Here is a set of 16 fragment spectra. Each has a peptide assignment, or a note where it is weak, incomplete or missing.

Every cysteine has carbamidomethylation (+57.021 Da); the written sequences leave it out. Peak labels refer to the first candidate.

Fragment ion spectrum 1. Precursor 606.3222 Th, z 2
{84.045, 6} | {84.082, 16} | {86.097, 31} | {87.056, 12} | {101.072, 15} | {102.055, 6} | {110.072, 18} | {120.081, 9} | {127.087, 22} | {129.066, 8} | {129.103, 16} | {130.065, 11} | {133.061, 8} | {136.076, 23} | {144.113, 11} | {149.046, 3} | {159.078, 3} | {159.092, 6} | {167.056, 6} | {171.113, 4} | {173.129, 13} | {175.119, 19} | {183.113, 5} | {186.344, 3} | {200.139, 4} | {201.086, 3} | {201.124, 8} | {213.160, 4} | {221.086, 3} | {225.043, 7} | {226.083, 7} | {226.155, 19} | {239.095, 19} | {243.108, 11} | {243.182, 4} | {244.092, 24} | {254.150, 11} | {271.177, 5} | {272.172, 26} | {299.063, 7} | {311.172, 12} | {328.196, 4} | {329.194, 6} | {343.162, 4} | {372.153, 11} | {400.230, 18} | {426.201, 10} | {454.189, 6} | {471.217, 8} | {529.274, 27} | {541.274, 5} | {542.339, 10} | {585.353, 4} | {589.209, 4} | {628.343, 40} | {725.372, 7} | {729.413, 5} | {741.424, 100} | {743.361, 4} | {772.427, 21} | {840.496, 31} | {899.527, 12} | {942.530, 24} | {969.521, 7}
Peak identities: 175.12 (y1 +R) | 272.17 (y2 +P) | 329.19 (y3 +G) | 400.23 (y4 +A) | 529.27 (y5 +E) | 628.34 (y6 +V) | 741.42 (y7 +L) | 840.50 (y8 +V) | 129.07 (b2 +GA) | 243.11 (b3 +N) | 372.15 (b4 +E) | 471.22 (b5 +V) | 226.08 (b3-NH3) | 454.19 (b5-NH3) | 101.07 (a2) | 201.09 (EA internal) | 213.16 (VL internal) | 244.09 (NE internal) | 343.16 (NEV internal) | 84.05 (immonium E-H2O) | 86.10 (immonium L/I) | 87.06 (immonium N) | 102.06 (immonium E)
Assignment: GANEVLVEAGPR
ID confidence: 99%
Molecular formula: C51H86N16O18
Theoretical neutral mass: 1210.6306 Da
Bonds covered: 10 of 11

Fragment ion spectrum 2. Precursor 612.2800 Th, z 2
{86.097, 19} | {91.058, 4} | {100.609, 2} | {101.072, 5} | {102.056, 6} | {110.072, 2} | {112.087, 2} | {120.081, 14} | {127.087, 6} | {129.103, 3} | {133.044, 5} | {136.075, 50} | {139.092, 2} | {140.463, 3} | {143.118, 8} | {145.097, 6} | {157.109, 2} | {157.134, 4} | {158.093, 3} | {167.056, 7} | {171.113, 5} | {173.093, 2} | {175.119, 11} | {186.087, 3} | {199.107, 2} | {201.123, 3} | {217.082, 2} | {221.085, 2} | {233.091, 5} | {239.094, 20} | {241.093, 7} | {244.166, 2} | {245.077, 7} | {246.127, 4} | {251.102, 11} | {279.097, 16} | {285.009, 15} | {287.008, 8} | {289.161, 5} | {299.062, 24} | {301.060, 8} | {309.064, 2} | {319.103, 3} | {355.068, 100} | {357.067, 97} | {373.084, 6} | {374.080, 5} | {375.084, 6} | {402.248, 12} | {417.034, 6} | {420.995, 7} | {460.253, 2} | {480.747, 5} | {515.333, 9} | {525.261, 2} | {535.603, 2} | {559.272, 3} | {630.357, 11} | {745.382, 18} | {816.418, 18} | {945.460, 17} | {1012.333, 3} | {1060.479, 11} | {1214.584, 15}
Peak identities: 175.12 (y1 +R) | 289.16 (y2 +N) | 402.25 (y3 +L) | 515.33 (y4 +L) | 630.36 (y5 +D) | 745.38 (y6 +D) | 816.42 (y7 +A) | 945.46 (y8 +E) | 1060.48 (y9 +D) | 279.10 (b2 +YD) | 157.11 (y1-H2O) | 158.09 (y1-NH3) | 251.10 (a2) | 86.10 (immonium L/I) | 102.06 (immonium E) | 112.09 (immonium R-NH3) | 136.08 (immonium Y)
Assignment: YDEADDLLNR
ID confidence: 99%
Molecular formula: C51H78N14O21
Theoretical neutral mass: 1222.5466 Da
Bonds covered: 9 of 9

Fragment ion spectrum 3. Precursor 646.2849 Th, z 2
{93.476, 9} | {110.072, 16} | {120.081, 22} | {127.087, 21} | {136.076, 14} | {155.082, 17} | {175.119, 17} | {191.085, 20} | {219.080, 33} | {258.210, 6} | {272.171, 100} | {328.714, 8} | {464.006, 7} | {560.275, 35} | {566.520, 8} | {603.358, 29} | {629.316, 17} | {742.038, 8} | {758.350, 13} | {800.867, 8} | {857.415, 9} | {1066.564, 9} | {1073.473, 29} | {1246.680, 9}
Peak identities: 175.12 (y1 +R) | 272.17 (y2 +P) | 857.42 (y8) | 1073.47 (y10 +SE) | 219.08 (b2 +M[Oxidation]A) | 155.08 (b2-CH4SO) | 191.09 (a2)
Assignment: M[Oxidation]ASEEVGNADPR
ID confidence: 90%
Molecular formula: C50H82N16O22S
Theoretical neutral mass: 1290.5510 Da
Bonds covered: 4 of 11

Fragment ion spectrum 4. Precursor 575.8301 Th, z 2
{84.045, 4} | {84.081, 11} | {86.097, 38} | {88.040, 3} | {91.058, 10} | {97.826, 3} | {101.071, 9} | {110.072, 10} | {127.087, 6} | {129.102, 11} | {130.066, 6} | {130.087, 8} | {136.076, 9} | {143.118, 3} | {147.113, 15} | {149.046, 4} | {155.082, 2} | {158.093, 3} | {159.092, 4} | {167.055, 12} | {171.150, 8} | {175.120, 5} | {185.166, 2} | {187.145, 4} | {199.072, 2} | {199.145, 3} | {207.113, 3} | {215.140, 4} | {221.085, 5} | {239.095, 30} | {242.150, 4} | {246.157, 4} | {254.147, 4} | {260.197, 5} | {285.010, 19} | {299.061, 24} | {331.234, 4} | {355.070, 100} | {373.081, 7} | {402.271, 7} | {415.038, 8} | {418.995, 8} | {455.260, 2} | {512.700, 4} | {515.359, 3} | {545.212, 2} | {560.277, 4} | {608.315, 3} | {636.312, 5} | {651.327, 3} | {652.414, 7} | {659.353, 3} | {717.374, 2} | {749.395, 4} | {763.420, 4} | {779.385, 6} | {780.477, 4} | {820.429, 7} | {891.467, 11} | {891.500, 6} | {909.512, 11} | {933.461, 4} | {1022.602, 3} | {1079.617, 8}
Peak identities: 147.11 (y1 +K) | 260.20 (y2 +L) | 331.23 (y3 +A) | 402.27 (y4 +A) | 515.36 (y5 +I) | 652.41 (y6 +H) | 780.48 (y7 +Q) | 909.51 (y8 +E) | 455.26 (y8++) | 1022.60 (y9 +L) | 1079.62 (y10 +G) | 242.15 (b3 +AGL) | 636.31 (b6 +EQH) | 749.40 (b7 +I) | 820.43 (b8 +A) | 891.47 (b9 +A) | 129.10 (y1-H2O) | 130.09 (y1-NH3) | 891.50 (y8-H2O) | 101.07 (a2) | 608.32 (a6) | 84.05 (immonium E-H2O) | 84.08 (immonium K-NH3) | 86.10 (immonium L/I) | 110.07 (immonium H)
Assignment: AGLEQHIAALK
ID confidence: 99%
Molecular formula: C51H87N15O15
Theoretical neutral mass: 1149.6506 Da
Bonds covered: 10 of 10

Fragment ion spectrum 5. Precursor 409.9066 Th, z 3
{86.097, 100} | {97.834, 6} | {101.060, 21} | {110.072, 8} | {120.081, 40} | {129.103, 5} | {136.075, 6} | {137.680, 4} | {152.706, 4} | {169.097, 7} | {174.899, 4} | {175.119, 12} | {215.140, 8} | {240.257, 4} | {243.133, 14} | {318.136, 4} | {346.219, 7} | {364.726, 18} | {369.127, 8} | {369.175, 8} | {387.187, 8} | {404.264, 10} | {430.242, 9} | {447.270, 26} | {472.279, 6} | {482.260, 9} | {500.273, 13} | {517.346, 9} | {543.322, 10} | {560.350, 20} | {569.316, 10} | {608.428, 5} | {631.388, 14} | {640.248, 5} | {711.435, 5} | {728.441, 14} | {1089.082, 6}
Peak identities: 728.44 (y7) | 364.73 (y7++) | 387.19 (b3 +KEE) | 500.27 (b4 +L) | 129.10 (y1-H2O) | 369.18 (b3-H2O) | 482.26 (b4-H2O) | 472.28 (a4) | 86.10 (immonium L/I)
Assignment: KEELVAASPRK
ID confidence: 60%

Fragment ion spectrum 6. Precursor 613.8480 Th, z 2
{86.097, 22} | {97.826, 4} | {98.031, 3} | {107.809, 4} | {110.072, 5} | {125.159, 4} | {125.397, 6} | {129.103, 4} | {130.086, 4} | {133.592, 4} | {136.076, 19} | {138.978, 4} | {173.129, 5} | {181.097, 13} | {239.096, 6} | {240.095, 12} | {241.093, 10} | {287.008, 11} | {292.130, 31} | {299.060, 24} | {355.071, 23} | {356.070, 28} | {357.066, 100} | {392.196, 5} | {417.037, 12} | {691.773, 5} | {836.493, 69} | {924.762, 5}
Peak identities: 836.49 (y8) | 292.13 (b2 +YQ) | 86.10 (immonium L/I) | 136.08 (immonium Y)
Assignment: YQVPTVPGLPR
ID confidence: 60%

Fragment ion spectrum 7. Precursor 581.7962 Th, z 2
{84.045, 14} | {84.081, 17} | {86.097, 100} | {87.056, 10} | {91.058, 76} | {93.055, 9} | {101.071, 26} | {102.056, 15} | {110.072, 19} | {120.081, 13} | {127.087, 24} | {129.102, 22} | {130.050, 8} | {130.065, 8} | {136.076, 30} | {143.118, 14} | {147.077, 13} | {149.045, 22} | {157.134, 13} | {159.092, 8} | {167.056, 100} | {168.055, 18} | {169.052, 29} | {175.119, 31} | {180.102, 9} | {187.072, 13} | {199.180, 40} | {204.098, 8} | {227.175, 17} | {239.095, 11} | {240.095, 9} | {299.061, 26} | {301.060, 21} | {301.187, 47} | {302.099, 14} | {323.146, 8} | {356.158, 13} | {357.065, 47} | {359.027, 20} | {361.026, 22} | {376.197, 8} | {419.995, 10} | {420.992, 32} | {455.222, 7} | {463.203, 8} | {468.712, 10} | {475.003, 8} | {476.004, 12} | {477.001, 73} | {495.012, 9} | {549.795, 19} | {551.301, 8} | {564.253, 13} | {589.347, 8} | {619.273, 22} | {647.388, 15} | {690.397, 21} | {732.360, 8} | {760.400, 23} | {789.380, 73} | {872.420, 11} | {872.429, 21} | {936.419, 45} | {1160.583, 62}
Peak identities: 175.12 (y1 +R) | 376.20 (y3 +SN) | 619.27 (y5 +NE) | 732.36 (y6 +L) | 789.38 (y7 +G) | 936.42 (y8 +M[Oxidation]) | 468.71 (y8++) | 227.18 (b2 +IL) | 872.42 (y8-CH4SO) | 199.18 (a2) | 549.80 (prec-CH4SO++) | 84.05 (immonium E-H2O) | 86.10 (immonium L/I) | 87.06 (immonium N) | 102.06 (immonium E)
Assignment: ILM[Oxidation]GLNESNR
ID confidence: 99%
Molecular formula: C47H83N15O17S
Theoretical neutral mass: 1161.5812 Da
Bonds covered: 6 of 9

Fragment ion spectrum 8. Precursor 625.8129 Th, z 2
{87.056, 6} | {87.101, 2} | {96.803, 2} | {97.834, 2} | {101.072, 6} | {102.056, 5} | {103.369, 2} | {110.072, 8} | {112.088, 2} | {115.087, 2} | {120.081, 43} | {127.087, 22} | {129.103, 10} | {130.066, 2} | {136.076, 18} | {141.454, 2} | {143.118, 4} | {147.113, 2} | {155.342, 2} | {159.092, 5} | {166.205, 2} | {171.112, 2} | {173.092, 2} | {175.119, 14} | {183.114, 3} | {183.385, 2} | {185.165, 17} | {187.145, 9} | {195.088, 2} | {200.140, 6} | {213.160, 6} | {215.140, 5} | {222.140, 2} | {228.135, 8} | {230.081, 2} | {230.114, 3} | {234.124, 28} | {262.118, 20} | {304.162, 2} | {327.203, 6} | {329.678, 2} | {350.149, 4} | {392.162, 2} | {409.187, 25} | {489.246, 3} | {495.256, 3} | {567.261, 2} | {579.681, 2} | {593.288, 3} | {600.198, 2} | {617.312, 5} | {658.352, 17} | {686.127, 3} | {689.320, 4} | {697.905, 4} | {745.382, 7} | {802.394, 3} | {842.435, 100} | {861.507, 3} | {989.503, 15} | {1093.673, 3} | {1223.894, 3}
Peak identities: 175.12 (y1 +R) | 304.16 (y2 +E) | 658.35 (y6) | 329.68 (y6++) | 745.38 (y7 +S) | 842.44 (y8 +P) | 989.50 (y9 +F) | 495.26 (y9++) | 262.12 (b2 +NF) | 409.19 (b3 +F) | 392.16 (b3-NH3) | 87.06 (a1) | 234.12 (a2) | 102.06 (immonium E) | 112.09 (immonium R-NH3) | 120.08 (immonium F)
Assignment: NFFPSPGTVER
ID confidence: 99%
Molecular formula: C57H83N15O17
Theoretical neutral mass: 1249.6091 Da
Bonds covered: 6 of 10

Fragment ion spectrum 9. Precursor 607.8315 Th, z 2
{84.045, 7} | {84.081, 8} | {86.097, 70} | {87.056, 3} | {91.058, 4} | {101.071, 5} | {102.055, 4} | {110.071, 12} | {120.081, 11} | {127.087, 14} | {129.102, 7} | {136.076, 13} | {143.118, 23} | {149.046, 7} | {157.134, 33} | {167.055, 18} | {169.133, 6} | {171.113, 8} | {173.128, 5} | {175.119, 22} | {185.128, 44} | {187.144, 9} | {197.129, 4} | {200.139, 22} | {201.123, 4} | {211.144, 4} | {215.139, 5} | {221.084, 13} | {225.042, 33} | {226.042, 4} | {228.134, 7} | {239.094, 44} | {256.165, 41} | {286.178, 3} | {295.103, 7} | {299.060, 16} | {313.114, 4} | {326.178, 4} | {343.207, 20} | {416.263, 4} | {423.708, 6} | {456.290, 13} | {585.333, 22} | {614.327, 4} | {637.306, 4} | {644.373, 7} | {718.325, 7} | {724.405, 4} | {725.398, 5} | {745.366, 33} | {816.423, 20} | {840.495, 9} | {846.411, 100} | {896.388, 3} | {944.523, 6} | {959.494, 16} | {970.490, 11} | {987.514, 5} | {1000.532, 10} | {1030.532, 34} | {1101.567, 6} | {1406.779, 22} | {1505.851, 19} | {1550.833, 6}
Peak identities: 175.12 (y1 +R) | 343.21 (y3 +PA) | 456.29 (y4 +L) | 585.33 (y5 +E) | 745.37 (y6 +C) | 846.41 (y7 +T) | 423.71 (y7++) | 959.49 (y8 +I) | 1030.53 (y9 +A) | 1101.57 (y10 +A) | 185.13 (b2 +LA) | 256.17 (b3 +A) | 326.18 (y3-NH3) | 157.13 (a2) | 187.14 (IT-CO internal) | 197.13 (IT-H2O internal) | 211.14 (LP internal) | 215.14 (IT internal) | 286.18 (AIT internal) | 84.05 (immonium E-H2O) | 86.10 (immonium L/I) | 102.06 (immonium E)
Assignment: LAAITCELPAR
ID confidence: 99%
Molecular formula: C52H91N15O16S
Theoretical neutral mass: 1213.6489 Da
Bonds covered: 9 of 10

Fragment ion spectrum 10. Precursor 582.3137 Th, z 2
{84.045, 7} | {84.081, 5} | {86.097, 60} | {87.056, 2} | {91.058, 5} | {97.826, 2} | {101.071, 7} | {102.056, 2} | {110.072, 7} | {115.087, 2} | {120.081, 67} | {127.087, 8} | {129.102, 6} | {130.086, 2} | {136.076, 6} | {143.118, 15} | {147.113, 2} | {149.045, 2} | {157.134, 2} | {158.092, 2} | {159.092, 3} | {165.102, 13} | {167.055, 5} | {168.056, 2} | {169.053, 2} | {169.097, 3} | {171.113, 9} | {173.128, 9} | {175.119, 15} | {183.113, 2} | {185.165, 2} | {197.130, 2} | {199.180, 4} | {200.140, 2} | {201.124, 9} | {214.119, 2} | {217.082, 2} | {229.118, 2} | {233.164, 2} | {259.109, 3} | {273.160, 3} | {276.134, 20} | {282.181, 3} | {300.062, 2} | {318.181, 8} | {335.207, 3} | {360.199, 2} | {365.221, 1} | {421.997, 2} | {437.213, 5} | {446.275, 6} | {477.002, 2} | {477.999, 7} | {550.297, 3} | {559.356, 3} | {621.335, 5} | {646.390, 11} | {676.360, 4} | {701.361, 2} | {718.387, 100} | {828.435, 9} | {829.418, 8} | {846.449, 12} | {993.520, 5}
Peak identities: 175.12 (y1 +R) | 437.21 (y3 +FD) | 550.30 (y4 +I) | 621.34 (y5 +A) | 718.39 (y6 +P) | 846.45 (y7 +Q) | 993.52 (y8 +F) | 171.11 (b2 +GL) | 318.18 (b3 +F) | 158.09 (y1-NH3) | 701.36 (y6-NH3) | 828.44 (y7-H2O) | 829.42 (y7-NH3) | 143.12 (a2) | 169.10 (PA internal) | 276.13 (FQ internal) | 282.18 (PAI internal) | 84.05 (immonium Q-NH3) | 86.10 (immonium L/I) | 101.07 (immonium Q) | 120.08 (immonium F)
Assignment: GLFQPAIFDR
ID confidence: 99%
Molecular formula: C55H82N14O14
Theoretical neutral mass: 1162.6135 Da
Bonds covered: 7 of 9

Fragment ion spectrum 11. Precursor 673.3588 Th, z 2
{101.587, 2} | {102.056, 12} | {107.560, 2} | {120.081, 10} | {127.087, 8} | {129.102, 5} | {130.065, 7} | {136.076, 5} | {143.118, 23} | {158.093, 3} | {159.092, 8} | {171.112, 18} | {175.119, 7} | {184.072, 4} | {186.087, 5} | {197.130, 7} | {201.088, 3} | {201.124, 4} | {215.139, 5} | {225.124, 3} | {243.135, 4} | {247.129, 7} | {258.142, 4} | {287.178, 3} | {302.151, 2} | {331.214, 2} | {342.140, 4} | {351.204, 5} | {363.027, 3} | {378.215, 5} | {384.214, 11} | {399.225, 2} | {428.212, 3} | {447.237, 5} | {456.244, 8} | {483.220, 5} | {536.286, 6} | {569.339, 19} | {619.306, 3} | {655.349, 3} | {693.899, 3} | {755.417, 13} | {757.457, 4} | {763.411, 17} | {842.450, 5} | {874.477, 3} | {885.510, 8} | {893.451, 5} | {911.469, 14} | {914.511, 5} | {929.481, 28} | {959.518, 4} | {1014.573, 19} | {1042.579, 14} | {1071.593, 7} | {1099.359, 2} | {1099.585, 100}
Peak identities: 247.13 (y2 +ID) | 569.34 (b5) | 755.42 (b6 +W) | 378.22 (b6++) | 842.45 (b7 +S) | 929.48 (b8 +S) | 1099.59 (b10 +LG) | 399.23 (y4-H2O) | 911.47 (b8-H2O) | 456.24 (b8-H2O++) | 1071.59 (a10) | 143.12 (LG-CO internal) | 171.11 (LG internal) | 201.12 (SL internal) | 258.14 (SLG internal) | 159.09 (immonium W)
Assignment: RIDALWSSLGID
ID confidence: 99%
Molecular formula: C60H96N16O19
Theoretical neutral mass: 1344.7038 Da
Bonds covered: 5 of 11

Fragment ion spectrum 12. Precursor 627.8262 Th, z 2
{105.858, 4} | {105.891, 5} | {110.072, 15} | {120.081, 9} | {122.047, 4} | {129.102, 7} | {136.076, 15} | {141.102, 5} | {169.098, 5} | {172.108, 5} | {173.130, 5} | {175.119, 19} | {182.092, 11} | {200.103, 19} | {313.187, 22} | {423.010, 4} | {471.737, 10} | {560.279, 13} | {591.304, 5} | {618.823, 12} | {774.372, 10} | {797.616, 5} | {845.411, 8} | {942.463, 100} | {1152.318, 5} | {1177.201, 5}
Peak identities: 175.12 (y1 +R) | 774.37 (y7) | 845.41 (y8 +A) | 942.46 (y9 +P) | 471.74 (y9++) | 200.10 (b2 +QA) | 313.19 (b3 +L) | 182.09 (b2-H2O) | 172.11 (a2) | 618.82 (prec-H2O++) | 141.10 (PA-CO internal) | 169.10 (PA internal)
Assignment: QALPAAEQVGDR
ID confidence: 90%
Molecular formula: C52H87N17O19
Theoretical neutral mass: 1253.6364 Da
Bonds covered: 5 of 11

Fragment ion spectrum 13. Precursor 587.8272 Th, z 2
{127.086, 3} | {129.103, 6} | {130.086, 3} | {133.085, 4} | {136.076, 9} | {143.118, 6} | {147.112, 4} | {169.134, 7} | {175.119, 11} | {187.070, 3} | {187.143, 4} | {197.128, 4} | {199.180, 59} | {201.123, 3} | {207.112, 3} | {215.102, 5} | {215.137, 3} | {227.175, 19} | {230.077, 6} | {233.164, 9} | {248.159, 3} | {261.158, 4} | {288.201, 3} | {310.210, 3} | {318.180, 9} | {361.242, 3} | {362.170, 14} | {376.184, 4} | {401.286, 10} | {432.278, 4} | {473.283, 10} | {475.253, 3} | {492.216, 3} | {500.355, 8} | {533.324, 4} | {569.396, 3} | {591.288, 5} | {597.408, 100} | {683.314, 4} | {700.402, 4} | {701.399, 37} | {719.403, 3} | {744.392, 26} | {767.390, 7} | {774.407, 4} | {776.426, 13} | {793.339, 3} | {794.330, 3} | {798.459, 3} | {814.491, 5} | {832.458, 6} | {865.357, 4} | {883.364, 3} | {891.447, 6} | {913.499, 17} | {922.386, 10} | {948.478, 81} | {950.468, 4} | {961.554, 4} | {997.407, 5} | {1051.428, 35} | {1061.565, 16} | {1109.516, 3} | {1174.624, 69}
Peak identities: 147.11 (y1 +K) | 248.16 (y2 +T) | 361.24 (y3 +I) | 432.28 (y4 +A) | 533.32 (y5 +T) | 719.40 (y6 +W) | 776.43 (y7 +G) | 891.45 (y8 +D) | 948.48 (y9 +G) | 1061.57 (y10 +L) | 227.18 (b2 +LL) | 129.10 (y1-H2O) | 130.09 (y1-NH3) | 701.40 (y6-H2O) | 199.18 (a2) | 230.08 (GDG internal)
Assignment: LLGDGWTAITK
ID confidence: 99%
Molecular formula: C54H87N13O16
Theoretical neutral mass: 1173.6394 Da
Bonds covered: 10 of 10

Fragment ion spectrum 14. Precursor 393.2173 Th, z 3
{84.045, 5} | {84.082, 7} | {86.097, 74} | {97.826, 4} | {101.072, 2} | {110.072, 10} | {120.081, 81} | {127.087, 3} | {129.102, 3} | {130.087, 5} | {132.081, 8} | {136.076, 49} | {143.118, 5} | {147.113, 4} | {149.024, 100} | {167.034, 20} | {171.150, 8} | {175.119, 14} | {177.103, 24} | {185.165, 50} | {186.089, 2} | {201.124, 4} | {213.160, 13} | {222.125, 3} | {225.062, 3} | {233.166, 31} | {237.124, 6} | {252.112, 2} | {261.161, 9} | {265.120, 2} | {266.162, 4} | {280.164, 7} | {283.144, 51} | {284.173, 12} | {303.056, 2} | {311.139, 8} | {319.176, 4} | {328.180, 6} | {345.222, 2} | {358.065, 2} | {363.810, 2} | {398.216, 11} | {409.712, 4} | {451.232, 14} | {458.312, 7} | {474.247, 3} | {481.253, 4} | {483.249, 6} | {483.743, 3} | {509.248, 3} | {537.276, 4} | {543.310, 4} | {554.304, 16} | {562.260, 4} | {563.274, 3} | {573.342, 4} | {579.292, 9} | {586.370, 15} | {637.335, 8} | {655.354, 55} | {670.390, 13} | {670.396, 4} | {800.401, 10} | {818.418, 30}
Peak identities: 147.11 (y1 +K) | 284.17 (y2 +H) | 398.22 (y3 +N) | 554.30 (y5 +GV) | 655.35 (y6 +T) | 328.18 (y6++) | 818.42 (y7 +Y) | 409.71 (y7++) | 483.25 (y8++ +F) | 213.16 (b2 +VL) | 129.10 (y1-H2O) | 130.09 (y1-NH3) | 266.16 (y2-H2O) | 537.28 (y5-NH3) | 319.18 (y6-H2O++) | 800.40 (y7-H2O) | 185.17 (a2) | 233.17 (LF-CO internal) | 237.12 (YT-CO internal) | 252.11 (NH internal) | 261.16 (LF internal) | 265.12 (YT internal) | 283.14 (FY-CO internal) | 311.14 (FY internal) | 84.08 (immonium K-NH3) | 86.10 (immonium L/I) | 110.07 (immonium H) | 120.08 (immonium F) | 136.08 (immonium Y)
Assignment: VLFYTGVNHK
ID confidence: 99%
Molecular formula: C56H84N14O14
Theoretical neutral mass: 1176.6291 Da
Bonds covered: 7 of 9

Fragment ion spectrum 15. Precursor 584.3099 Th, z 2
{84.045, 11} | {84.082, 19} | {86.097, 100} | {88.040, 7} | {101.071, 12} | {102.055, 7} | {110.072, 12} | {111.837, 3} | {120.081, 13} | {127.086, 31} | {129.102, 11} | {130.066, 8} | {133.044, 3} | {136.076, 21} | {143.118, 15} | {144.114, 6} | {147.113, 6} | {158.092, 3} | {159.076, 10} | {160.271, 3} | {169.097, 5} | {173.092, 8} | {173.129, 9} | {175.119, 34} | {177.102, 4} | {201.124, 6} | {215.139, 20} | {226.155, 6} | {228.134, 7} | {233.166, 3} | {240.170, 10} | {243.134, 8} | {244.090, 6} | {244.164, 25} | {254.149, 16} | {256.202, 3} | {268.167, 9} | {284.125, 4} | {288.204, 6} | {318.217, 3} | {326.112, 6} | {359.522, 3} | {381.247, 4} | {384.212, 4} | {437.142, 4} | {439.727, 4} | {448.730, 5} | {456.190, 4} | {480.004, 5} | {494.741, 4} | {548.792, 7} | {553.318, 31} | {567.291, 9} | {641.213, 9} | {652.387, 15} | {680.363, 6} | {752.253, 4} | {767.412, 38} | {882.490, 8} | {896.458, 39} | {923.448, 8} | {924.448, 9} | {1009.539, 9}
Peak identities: 175.12 (y1 +R) | 288.20 (y2 +L) | 553.32 (y5 +GHA) | 652.39 (y6 +V) | 767.41 (y7 +D) | 384.21 (y7++) | 896.46 (y8 +E) | 448.73 (y8++) | 1009.54 (y9 +L) | 548.79 (y10++ +S) | 159.08 (b2 +AS) | 158.09 (y1-NH3) | 439.73 (y8-H2O++) | 254.15 (b3-H2O) | 244.16 (a3) | 173.13 (SL-CO internal) | 201.12 (SL internal) | 215.14 (LE-CO internal) | 243.13 (LE internal) | 84.05 (immonium E-H2O) | 86.10 (immonium L/I) | 88.04 (immonium D) | 102.06 (immonium E) | 110.07 (immonium H)
Assignment: ASLEDVGHALR
ID confidence: 99%
Molecular formula: C49H82N16O17
Theoretical neutral mass: 1166.6044 Da
Bonds covered: 8 of 10

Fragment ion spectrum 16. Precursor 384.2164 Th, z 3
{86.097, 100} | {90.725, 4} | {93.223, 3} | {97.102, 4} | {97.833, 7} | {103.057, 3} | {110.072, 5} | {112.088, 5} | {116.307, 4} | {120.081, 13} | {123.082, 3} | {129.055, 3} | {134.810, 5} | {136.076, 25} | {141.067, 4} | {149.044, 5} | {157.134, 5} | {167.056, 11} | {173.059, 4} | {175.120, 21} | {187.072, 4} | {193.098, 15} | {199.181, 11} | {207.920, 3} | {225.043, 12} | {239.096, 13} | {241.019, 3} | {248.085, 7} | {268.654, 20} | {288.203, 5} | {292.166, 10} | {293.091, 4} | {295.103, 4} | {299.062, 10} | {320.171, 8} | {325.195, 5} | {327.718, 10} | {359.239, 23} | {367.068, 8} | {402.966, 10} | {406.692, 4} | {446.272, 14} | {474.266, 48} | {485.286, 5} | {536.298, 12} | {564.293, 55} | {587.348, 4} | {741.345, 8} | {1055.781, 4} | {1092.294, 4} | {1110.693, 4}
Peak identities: 175.12 (y1 +R) | 288.20 (y2 +L) | 359.24 (y3 +A) | 474.27 (y4 +D) | 587.35 (y5 +I) | 320.17 (b2 +YR) | 564.29 (b4 +PF) | 485.29 (y8-H2O++) | 536.30 (a4) | 187.07 (DA internal) | 86.10 (immonium L/I) | 112.09 (immonium R-NH3) | 120.08 (immonium F) | 136.08 (immonium Y)
Assignment: YRPFIDALR
ID confidence: 99%
Molecular formula: C54H83N15O13
Theoretical neutral mass: 1149.6295 Da
Bonds covered: 6 of 8

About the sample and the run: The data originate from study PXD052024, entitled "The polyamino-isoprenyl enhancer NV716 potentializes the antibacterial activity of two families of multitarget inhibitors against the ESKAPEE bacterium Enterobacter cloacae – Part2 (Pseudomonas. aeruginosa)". Species of origin: Pseudomonas aeruginosa BWHPSA046. Protein cleavage by trypsin. Instrument | Q Exactive Plus. Processing: isotope clusters collapsed and converted to charge 1; other peaks left as measured.